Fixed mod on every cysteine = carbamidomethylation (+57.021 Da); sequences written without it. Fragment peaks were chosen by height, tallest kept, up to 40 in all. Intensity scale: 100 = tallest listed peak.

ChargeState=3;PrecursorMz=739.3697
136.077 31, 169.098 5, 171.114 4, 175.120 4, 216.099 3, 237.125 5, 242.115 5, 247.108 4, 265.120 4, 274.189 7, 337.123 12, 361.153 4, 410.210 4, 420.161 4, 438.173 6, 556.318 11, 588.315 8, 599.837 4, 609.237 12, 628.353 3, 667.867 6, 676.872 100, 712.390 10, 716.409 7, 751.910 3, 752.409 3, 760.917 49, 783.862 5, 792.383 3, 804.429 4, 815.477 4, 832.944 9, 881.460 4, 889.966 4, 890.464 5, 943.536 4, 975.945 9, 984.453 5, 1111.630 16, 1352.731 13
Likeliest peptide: [+42.0106]-MYTNGSPAPGSPAQVKGQEVR - 0.99
Mods: acetylation on the N-terminus
Elemental formula: C94H150N28O32S
Calculated monoisotopic mass: 2215.0692 Da
Precursor error: +8.2 ppm
Share of listed intensity explained: 91%
Bonds covered: 15 of 20
Protein: 55 kDa erythrocyte membrane protein (MPP1, Q00013)
Position in protein: 47-67
Protein's organism: Homo sapiens
Measured neutral mass: 2215.087 Da
Order not shown by the fragments: M1-Y2, P9-G10, P12-A13, G17-E19
Fragment annotation:
136.08 → immonium Y
169.10 → int PA
175.12 → y1+
216.10 → int TN
237.13 → int YT-CO
242.12 → int GSP
247.11 → int YT-H2O
265.12 → int YT
274.19 → y2+
337.12 → b2+
420.16 → b3-H2O+
438.17 → b3+
556.32 → y10++
588.32 → y5+
599.84 → y11++
609.24 → b5+
667.87 → y13-H2O++
676.87 → y13++
712.39 → y14++
716.41 → y6+
751.91 → y15-H2O++
752.41 → y15-NH3++
760.92 → y15++
804.43 → y16++
815.48 → y7+
832.94 → y17++
881.46 → y18-NH3++
889.97 → y18++
890.46 → y18++ isotope
943.54 → y8+
1111.63 → y10+
1352.73 → y13+

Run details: The sample is from Homo sapiens. Tandem mass spectra were obtained by HCD.